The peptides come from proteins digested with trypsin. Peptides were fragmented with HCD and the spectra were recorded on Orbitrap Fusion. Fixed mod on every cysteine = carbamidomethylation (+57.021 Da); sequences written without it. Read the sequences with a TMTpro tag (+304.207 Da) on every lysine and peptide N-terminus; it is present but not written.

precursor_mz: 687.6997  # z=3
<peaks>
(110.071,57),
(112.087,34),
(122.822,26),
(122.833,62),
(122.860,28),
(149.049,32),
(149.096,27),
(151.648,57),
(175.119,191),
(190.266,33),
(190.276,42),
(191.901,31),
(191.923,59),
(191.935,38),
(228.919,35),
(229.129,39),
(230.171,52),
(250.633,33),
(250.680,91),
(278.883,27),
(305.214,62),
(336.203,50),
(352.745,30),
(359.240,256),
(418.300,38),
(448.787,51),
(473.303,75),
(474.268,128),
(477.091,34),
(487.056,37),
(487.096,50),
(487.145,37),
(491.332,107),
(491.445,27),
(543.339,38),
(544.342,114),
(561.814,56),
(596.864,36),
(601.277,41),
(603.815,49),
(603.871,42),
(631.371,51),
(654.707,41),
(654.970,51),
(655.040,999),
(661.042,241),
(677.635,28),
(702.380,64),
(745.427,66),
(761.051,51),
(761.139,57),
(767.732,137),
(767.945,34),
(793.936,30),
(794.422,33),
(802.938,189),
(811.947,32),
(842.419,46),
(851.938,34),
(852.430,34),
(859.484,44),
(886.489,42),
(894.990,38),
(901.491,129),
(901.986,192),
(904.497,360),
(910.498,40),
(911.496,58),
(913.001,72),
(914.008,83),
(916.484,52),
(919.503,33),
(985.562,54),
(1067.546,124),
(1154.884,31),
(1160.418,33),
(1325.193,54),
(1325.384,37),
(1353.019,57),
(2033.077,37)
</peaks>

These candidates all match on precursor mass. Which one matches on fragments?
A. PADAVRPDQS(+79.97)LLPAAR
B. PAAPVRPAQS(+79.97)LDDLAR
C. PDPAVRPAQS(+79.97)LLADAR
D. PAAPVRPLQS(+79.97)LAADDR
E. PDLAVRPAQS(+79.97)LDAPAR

Option B, PAAPVRPAQS(+79.97)LDDLAR. Matches (b and y ions) = 2 for A, 10 for B, 1 for C, 5 for D and 1 for E.

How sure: 0.99
Annotated peaks:
- 655.040: precursor-H3PO4+++
- 359.240: y3
- 175.119: y1
- 802.938: b13-H3PO4++
- 474.268: y4
- 1067.546: y10-H3PO4
- 544.342: b3
- 473.303: b2
- 745.427: b12-H3PO4++
- 702.380: y6
- 305.214: intact tag
- 631.371: b10-H3PO4++
- 448.787: b6++
- 859.484: b14-H3PO4++
- 229.129: y2-NH3
- 596.864: b9++
- 112.087: immonium R-NH3
- 851.938: b13++
- 794.422: b12++